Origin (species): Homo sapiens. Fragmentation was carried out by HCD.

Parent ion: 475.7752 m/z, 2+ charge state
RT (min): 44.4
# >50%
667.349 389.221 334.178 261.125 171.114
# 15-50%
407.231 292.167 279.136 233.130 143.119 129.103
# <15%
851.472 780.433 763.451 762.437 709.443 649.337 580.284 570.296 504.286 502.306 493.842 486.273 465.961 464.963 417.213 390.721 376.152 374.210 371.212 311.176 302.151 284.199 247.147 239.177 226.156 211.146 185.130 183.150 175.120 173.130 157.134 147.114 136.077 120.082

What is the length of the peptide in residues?
Residue count: 8.

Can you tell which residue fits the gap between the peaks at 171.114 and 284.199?
Spacing 113.085 -> leucine or isoleucine (L/I), residue mass 113.084.

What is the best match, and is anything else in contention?
VALPYKPY
Probability: 99%

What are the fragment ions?
171.114 b2; 667.349 y5; 389.221 y3-H2O; 334.178 y5++; 261.125 y2-H2O; 279.136 y2; 143.119 a2; 407.231 y3; 292.167 int YK; 780.433 y6; 390.721 y6++; 502.306 int LPYK; 284.199 b3; 570.296 y4; 136.077 Y immonium; 211.146 int LP; 183.150 int LP-CO; 851.472 y7; 226.156 int KP; 374.210 int LPY; 157.134 int AL-CO; 486.273 int PYKP; 185.130 int AL

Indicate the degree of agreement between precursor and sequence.
Calculation gives m/z 475.7709, hence an error of +9.0 ppm.

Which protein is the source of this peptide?
DNA polymerase epsilon catalytic subunit A (POLE, Q07864), residues 96 to 103.

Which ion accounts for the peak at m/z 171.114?
The m/z 171.114 peak is b2, meaning the first 2 residues (VA), charge 1+.

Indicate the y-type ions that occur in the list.
y2, y3, y4, y5, y6 and y7.